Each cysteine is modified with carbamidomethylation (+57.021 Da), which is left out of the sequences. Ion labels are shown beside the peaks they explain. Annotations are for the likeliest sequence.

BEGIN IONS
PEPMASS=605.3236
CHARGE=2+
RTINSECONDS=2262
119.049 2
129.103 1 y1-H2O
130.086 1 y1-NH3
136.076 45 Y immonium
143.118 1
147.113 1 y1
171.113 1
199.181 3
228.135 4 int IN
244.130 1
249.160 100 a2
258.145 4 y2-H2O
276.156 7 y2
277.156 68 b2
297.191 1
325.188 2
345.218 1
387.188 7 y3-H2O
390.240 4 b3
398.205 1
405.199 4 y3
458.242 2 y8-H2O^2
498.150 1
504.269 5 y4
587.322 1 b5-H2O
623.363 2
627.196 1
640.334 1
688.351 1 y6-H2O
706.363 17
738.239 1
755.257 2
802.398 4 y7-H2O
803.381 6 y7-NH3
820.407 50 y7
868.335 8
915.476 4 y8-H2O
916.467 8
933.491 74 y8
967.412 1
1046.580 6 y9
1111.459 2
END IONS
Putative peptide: YLINTTVEEK (confidence 99%)
Formula: C54H88N12O19 | Calculated mass: 1208.6289 Da | Precursor mass error: +3.1 ppm | Explained intensity: 87% | Bond coverage: 7 of 9 | Protein: Trafficking protein particle complex subunit 11 (TRAPPC11, Q7Z392) | Residues: 859-868 | Neutral mass: 1208.633 Da

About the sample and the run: Derived from Homo sapiens. MS2 fragmentation method: HCD.